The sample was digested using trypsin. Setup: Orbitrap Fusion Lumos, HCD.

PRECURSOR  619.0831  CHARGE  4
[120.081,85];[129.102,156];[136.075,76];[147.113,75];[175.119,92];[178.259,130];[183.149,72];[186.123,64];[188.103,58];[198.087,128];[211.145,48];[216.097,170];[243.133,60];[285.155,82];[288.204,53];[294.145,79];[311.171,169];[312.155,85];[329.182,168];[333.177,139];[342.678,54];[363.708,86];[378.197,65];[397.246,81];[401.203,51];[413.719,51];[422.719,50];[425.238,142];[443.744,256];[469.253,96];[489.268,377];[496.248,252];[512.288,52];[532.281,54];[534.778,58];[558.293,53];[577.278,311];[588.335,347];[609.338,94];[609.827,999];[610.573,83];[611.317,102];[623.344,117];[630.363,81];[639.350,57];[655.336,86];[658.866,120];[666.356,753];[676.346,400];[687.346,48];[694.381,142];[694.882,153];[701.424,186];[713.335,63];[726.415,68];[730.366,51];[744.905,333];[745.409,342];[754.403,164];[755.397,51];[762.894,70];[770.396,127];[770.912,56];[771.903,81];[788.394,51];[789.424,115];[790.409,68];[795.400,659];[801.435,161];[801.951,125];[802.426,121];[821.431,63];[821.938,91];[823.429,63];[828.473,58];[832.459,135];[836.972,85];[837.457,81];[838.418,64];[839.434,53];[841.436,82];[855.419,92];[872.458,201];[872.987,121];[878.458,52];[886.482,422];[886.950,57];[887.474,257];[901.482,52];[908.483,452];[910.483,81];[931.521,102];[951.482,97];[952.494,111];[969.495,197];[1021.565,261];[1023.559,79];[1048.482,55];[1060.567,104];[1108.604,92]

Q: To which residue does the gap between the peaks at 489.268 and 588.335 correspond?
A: It works out to 99.067, which fits valine (V) (residue mass 99.068).

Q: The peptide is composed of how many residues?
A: 24 amino acid residues.

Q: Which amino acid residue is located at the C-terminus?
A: Lysine [K].

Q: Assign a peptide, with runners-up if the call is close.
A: QMKNEVAALTAAGKEVMIVGVGEK, 0.99

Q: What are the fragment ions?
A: {"y_1-H2O": 129.102, "y_1": 147.113, "y_3": 333.177, "b_7++": 401.203, "y_5": 489.268, "b_10-H2O++": 534.778, "y_6": 588.335, "y_12++": 623.344, "y_13++": 658.866, "y_14++": 694.381, "y_14++ 13C": 694.882, "y_7": 701.424, "b_6-NH3": 713.335, "b_6": 730.366, "y_15++": 744.905, "y_15++ 13C": 745.409, "b_15-H2O++": 762.894, "b_15++": 771.903, "y_16++": 801.435, "b_16++": 821.431, "b_16++ 13C": 821.938, "y_8": 832.459, "y_17++": 836.972, "b_8-NH3": 855.419, "b_17-NH3++": 878.458, "b_17++": 886.950, "y_9": 931.521, "y_10": 1060.567}
Likely interfering peptide: QSILEGLSFSR (2+, m/z 618.83): y_1 175.119, b_2 216.097, b_3 329.182, y_4 496.248, y_5 609.338, y_6 666.356, y_7 795.400, y_8 908.483, y_9 1021.565, y_10 1108.604